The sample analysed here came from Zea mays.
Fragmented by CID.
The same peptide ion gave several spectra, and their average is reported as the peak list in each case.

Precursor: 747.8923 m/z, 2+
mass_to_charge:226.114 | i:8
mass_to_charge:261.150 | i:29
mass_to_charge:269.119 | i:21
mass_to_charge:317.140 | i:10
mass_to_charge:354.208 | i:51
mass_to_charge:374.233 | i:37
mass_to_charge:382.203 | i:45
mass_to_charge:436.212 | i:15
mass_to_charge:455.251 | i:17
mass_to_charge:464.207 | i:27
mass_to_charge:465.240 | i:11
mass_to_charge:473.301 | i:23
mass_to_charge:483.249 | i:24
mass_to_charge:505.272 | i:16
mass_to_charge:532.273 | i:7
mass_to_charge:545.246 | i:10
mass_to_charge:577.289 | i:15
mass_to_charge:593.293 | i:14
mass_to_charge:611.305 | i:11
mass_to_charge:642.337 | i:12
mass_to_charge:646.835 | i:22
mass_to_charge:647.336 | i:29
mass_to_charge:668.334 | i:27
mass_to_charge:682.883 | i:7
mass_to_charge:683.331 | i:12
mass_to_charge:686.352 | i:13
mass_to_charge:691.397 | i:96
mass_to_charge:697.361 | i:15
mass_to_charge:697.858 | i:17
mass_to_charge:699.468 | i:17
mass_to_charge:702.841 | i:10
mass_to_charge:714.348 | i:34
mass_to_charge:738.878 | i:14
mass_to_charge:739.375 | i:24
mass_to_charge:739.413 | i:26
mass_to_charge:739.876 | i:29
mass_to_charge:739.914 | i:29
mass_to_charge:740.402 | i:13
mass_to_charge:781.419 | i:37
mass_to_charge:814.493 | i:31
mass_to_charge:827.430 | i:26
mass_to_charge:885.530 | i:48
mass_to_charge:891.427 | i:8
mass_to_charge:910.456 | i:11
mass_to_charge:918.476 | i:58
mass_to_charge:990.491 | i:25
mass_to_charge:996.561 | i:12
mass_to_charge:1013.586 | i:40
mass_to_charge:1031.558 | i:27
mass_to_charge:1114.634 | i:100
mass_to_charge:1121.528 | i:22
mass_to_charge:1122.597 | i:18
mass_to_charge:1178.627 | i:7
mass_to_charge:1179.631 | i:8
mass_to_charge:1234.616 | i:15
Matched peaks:
- y2 +NK, 261.150
- y3 +I, 374.233
- y4 +M, 505.272
- y5 +Y, 668.334
- y6 +L, 781.419
- y7 +H, 918.476
- y8 +L, 1031.558
- y9 +F, 1178.627
- y10(2+) +N, 646.835
- y11(2+) +T, 697.361
- b3 +TTN, 317.140
- b4 +F, 464.207
- b5 +L, 577.289
- b6 +H, 714.348
- b7 +L, 827.430
- b8 +Y, 990.491
- b9 +M, 1121.528
- b10 +I, 1234.616
- a4, 436.212
- a6, 686.352
- precursor-H2O(2+), 738.878
- precursor-NH3(2+), 739.375
- int HLYM, 545.246
- y10(2+)+i, 647.336
- y11(2+)+i, 697.858
- precursor-NH3(2+)+i, 739.876
- y9+i, 1179.631
Best candidate: TTNFLHLYMINK
Conf.: 99%
Intensity explained: 46%
Cleavages seen: 10 of 11
Order not shown by the fragments: N11-K12